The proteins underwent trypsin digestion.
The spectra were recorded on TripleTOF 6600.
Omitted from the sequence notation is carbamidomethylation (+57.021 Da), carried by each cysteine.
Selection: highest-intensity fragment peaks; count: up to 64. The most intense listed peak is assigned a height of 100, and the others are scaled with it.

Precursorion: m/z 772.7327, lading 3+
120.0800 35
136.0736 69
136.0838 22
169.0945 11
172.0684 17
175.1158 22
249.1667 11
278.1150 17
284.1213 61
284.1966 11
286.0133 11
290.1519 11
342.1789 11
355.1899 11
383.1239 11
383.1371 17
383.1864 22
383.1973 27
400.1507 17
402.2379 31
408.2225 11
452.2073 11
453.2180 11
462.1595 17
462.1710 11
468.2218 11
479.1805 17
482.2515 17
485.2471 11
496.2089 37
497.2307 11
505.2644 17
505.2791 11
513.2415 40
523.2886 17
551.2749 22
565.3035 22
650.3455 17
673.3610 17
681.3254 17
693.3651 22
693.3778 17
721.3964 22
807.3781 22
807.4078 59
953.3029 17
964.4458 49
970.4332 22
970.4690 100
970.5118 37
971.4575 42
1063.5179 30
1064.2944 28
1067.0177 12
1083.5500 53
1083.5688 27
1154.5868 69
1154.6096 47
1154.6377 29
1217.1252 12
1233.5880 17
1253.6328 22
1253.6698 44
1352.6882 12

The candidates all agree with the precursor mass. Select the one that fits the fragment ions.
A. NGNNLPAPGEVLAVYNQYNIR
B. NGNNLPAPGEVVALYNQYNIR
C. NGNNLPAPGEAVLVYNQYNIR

B, which is NGNNLPAPGEVVALYNQYNIR.

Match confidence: 0.99
Peak labels: 136.07 -> Imm-Y, 169.09 -> internal PA, 172.07 -> b(2), 175.12 -> y(1), 278.12 -> internal YN, 284.12 -> internal PGE, 284.20 -> internal VAL, 342.18 -> internal NNL, 383.14 -> b(4)-NH3, 383.19 -> internal PGEV, 400.15 -> b(4), 402.24 -> y(3), 452.21 -> internal PAPGE, 482.25 -> internal PGEVV, 485.25 -> a(5), 496.21 -> b(5)-NH3, 513.24 -> b(5), 551.27 -> internal PAPGEV, 565.30 -> y(4), 681.33 -> b(7), 693.37 -> y(5), 807.41 -> y(6), 964.45 -> b(10), 970.47 -> y(7), 971.46 -> y(7) 13C, 1063.52 -> b(11), 1083.55 -> y(8), 1154.59 -> y(9), 1233.59 -> b(13), 1253.67 -> y(10), 1352.69 -> y(11)